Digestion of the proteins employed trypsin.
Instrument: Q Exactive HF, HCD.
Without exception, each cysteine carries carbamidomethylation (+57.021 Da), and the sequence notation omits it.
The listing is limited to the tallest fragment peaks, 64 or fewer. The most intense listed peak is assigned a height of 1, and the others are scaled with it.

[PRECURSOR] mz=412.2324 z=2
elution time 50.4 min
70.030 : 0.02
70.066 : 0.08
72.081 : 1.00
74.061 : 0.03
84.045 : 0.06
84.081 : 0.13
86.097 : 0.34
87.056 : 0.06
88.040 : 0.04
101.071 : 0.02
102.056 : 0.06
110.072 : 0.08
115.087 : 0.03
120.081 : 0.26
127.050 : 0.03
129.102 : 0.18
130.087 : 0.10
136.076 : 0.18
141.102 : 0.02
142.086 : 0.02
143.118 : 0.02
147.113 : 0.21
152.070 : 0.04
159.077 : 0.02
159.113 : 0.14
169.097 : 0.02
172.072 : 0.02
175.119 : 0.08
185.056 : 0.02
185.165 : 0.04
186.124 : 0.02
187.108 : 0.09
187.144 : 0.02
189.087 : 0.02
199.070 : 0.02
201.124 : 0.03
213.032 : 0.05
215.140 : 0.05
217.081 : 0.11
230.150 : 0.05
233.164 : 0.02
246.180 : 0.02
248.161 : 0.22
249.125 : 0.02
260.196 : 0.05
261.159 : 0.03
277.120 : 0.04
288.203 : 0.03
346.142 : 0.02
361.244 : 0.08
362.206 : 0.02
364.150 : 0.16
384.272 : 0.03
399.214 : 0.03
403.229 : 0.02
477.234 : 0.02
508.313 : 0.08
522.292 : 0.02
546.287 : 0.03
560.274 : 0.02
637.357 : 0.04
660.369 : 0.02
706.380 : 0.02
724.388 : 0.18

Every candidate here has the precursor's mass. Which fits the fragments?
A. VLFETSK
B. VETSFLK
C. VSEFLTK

Choice C, VSEFLTK. Totals of matched b and y ions: 2 for A, 3 for B and 7 for C.

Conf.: near certain
Fragment annotation: 72.081 -> Imm-V, 74.061 -> Imm-T, 84.045 -> Imm-E-H2O, 84.081 -> Imm-K-NH3, 86.097 -> Imm-L/I, 102.056 -> Imm-E, 120.081 -> Imm-F, 129.102 -> y1-H2O, 130.087 -> y1-NH3, 147.113 -> y1, 159.113 -> a2, 169.097 -> b2-H2O, 187.108 -> b2, 187.144 -> int(LT-CO), 189.087 -> int(SE-CO), 199.070 -> int(SE-H2O), 215.140 -> int(LT), 217.081 -> int(SE), 230.150 -> y2-H2O, 233.164 -> int(FL-CO), 248.161 -> y2, 249.125 -> int(EF-CO), 261.159 -> int(FL), 277.120 -> int(EF), 346.142 -> int(SEF-H2O), 361.244 -> y3, 362.206 -> int(FLT), 364.150 -> int(SEF), 403.229 -> p-H2O^2+, 477.234 -> int(SEFL), 508.313 -> y4, 637.357 -> y5, 706.380 -> y6-H2O, 724.388 -> y6